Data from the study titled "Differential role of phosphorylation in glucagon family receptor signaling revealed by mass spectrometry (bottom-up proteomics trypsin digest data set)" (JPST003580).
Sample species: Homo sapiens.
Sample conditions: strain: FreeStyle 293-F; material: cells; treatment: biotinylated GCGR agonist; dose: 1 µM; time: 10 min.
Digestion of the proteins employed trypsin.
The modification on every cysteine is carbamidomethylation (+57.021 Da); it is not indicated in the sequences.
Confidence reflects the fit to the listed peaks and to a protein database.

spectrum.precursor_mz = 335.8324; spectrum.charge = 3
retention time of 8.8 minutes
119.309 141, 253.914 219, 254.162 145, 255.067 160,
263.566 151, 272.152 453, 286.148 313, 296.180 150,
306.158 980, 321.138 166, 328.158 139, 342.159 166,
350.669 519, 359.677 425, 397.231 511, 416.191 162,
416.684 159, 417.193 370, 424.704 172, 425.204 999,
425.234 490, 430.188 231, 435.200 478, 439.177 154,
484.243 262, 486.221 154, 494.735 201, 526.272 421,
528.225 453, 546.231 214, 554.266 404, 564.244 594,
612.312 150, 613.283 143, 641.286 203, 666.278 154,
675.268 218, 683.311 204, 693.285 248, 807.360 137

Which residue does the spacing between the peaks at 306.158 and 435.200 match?
The observed gap, 129.042, agrees with the residue mass of glutamate (E), 129.043.

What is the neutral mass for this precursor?
1004.475 Da; that is (m/z − 1.00728) times 3.

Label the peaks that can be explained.
- 306.158: y2 +MR
- 435.200: y3 +E
- 564.244: y4 +E
- 693.285: y5 +E
- 425.204: y6(2+) +R
- 286.148: b4(2+)
- 350.669: b5(2+) +E
- 416.191: b6(2+) +M
- 417.193: y3-H2O
- 546.231: y4-H2O
- 675.268: y5-H2O
- 416.684: y6-NH3(2+)
- 296.180: b2-NH3
- 554.266: b4-NH3
- 683.311: b5-NH3
- 342.159: b5-NH3(2+)

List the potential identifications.
RREEEMR
Match probability: 99%

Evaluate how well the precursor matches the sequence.
The deviation from the calculated m/z of 335.8347 is -6.7 ppm.